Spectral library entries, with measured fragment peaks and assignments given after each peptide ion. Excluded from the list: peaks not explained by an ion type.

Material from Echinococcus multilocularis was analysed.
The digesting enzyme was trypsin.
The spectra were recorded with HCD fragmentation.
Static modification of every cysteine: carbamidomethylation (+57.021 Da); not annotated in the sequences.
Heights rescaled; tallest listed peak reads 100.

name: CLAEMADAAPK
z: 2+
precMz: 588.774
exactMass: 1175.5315
ms2:
  - mz: 246.127
    i: 100
    assignment: "a2"
  - mz: 86.097
    i: 60
    assignment: "immonium L/I"
  - mz: 157.134
    i: 51
    assignment: "internal LA-CO"
  - mz: 244.166
    i: 40
    assignment: "y2"
  - mz: 185.128
    i: 35
    assignment: "internal LA"
  - mz: 129.102
    i: 28
    assignment: "y1-H2O"
  - mz: 274.122
    i: 22
    assignment: "b2"
  - mz: 133.043
    i: 21
    assignment: "a1"
  - mz: 147.113
    i: 20
    assignment: "y1"
  - mz: 903.422
    i: 19
    assignment: "y9"
  - mz: 84.082
    i: 17
    assignment: "immonium K-NH3"
  - mz: 345.159
    i: 17
    assignment: "b3"
  - mz: 832.392
    i: 12
    assignment: "y8"
  - mz: 130.087
    i: 11
    assignment: "y1-NH3"
  - mz: 315.202
    i: 10
    assignment: "y3"
  - mz: 703.348
    i: 9
    assignment: "y7"
  - mz: 386.241
    i: 9
    assignment: "y4"
  - mz: 143.081
    i: 8
    assignment: "internal AA"
  - mz: 226.155
    i: 7
    assignment: "y2-H2O"
  - mz: 572.307
    i: 7
    assignment: "y6"
  - mz: 104.053
    i: 6
    assignment: "immonium M"
  - mz: 201.088
    i: 6
    assignment: "internal AE"
  - mz: 84.045
    i: 6
    assignment: "immonium E-H2O"
  - mz: 173.091
    i: 6
    assignment: "internal AE-CO"
  - mz: 258.109
    i: 6
    assignment: "internal ADA"
  - mz: 115.087
    i: 5
    assignment: "internal AA-CO"
  - mz: 332.128
    i: 5
    assignment: "internal AEM"
  - mz: 102.055
    i: 5
    assignment: "immonium E"
Conf.: very high, 99%

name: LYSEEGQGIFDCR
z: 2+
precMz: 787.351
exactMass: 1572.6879
ms2:
  - mz: 335.149
    i: 100
    assignment: "y2"
  - mz: 136.076
    i: 87
    assignment: "immonium Y"
  - mz: 249.160
    i: 80
    assignment: "a2"
  - mz: 952.429
    i: 59
    assignment: "y8"
  - mz: 767.351
    i: 55
    assignment: "y6"
  - mz: 1297.546
    i: 47
    assignment: "y11"
  - mz: 597.244
    i: 33
    assignment: "y4"
  - mz: 1081.470
    i: 31
    assignment: "y9"
  - mz: 277.155
    i: 26
    assignment: "b2"
  - mz: 217.081
    i: 22
    assignment: "internal SE"
  - mz: 175.119
    i: 13
    assignment: "y1"
  - mz: 346.123
    i: 13
    assignment: "internal SEE"
  - mz: 450.175
    i: 12
    assignment: "y3"
  - mz: 1210.507
    i: 12
    assignment: "y10"
  - mz: 895.406
    i: 11
    assignment: "y7"
  - mz: 710.328
    i: 11
    assignment: "y5"
  - mz: 364.187
    i: 9
    assignment: "b3"
  - mz: 189.087
    i: 8
    assignment: "internal SE-CO"
  - mz: 1063.451
    i: 7
    assignment: "y9-H2O"
  - mz: 346.175
    i: 7
    assignment: "b3-H2O"
  - mz: 251.103
    i: 6
    assignment: "internal YS"
  - mz: 878.372
    i: 6
    assignment: "y7-NH3"
  - mz: 297.119
    i: 6
    assignment: "internal EGQ-H2O"
  - mz: 199.071
    i: 6
    assignment: "internal SE-H2O"
  - mz: 935.403
    i: 6
    assignment: "y8-NH3"
  - mz: 186.087
    i: 6
    assignment: "internal GQ"
  - mz: 318.122
    i: 6
    assignment: "y2-NH3"
  - mz: 259.091
    i: 5
    assignment: "internal EE"
  - mz: 475.216
    i: 5
    assignment: "b4-H2O"
  - mz: 328.112
    i: 5
    assignment: "internal SEE-H2O"
  - mz: 120.081
    i: 4
    assignment: "immonium F"
  - mz: 223.107
    i: 4
    assignment: "internal YS-CO"
  - mz: 233.092
    i: 4
    assignment: "internal YS-H2O"
  - mz: 580.217
    i: 4
    assignment: "y4-NH3"
  - mz: 315.128
    i: 3
    assignment: "internal EGQ"
  - mz: 509.190
    i: 3
    assignment: "internal YSEE"
  - mz: 158.092
    i: 3
    assignment: "y1-NH3"
  - mz: 1192.494
    i: 3
    assignment: "y10-H2O"
  - mz: 1460.607
    i: 3
    assignment: "y12"
  - mz: 750.319
    i: 2
    assignment: "y6-NH3"
  - mz: 403.148
    i: 2
    assignment: "internal SEEG"
  - mz: 846.365
    i: 2
    assignment: "b8-H2O"
  - mz: 604.257
    i: 2
    assignment: "b5-H2O"
Conf.: very high, 99%

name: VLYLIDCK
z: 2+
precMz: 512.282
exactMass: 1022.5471
ms2:
  - mz: 86.097
    i: 100
    assignment: "immonium L/I"
  - mz: 185.165
    i: 66
    assignment: "a2"
  - mz: 72.082
    i: 57
    assignment: "immonium V"
  - mz: 307.144
    i: 50
    assignment: "y2"
  - mz: 136.076
    i: 48
    assignment: "immonium Y"
  - mz: 213.160
    i: 27
    assignment: "b2"
  - mz: 129.103
    i: 23
    assignment: "y1-H2O"
  - mz: 249.160
    i: 23
    assignment: "internal LY-CO"
  - mz: 422.170
    i: 18
    assignment: "y3"
  - mz: 277.155
    i: 16
    assignment: "internal LY"
  - mz: 811.403
    i: 15
    assignment: "y6"
  - mz: 535.255
    i: 15
    assignment: "y4"
  - mz: 84.082
    i: 13
    assignment: "immonium K-NH3"
  - mz: 201.124
    i: 13
    assignment: "internal ID-CO"
  - mz: 648.338
    i: 12
    assignment: "y5"
  - mz: 147.113
    i: 11
    assignment: "y1"
  - mz: 130.086
    i: 7
    assignment: "y1-NH3"
  - mz: 289.132
    i: 5
    assignment: "y2-H2O"
  - mz: 290.116
    i: 5
    assignment: "y2-NH3"
  - mz: 199.179
    i: 5
    assignment: "internal LI-CO"
  - mz: 276.065
    i: 4
    assignment: "internal DC"
  - mz: 376.224
    i: 4
    assignment: "b3"
  - mz: 133.043
    i: 4
    assignment: "immonium C(cam)"
  - mz: 404.162
    i: 4
    assignment: "y3-H2O"
  - mz: 229.118
    i: 4
    assignment: "internal ID"
  - mz: 505.266
    i: 3
    assignment: "internal YLID"
  - mz: 389.150
    i: 3
    assignment: "internal IDC"
  - mz: 227.175
    i: 3
    assignment: "internal LI"
  - mz: 88.040
    i: 2
    assignment: "immonium D"
Conf.: very high, 99%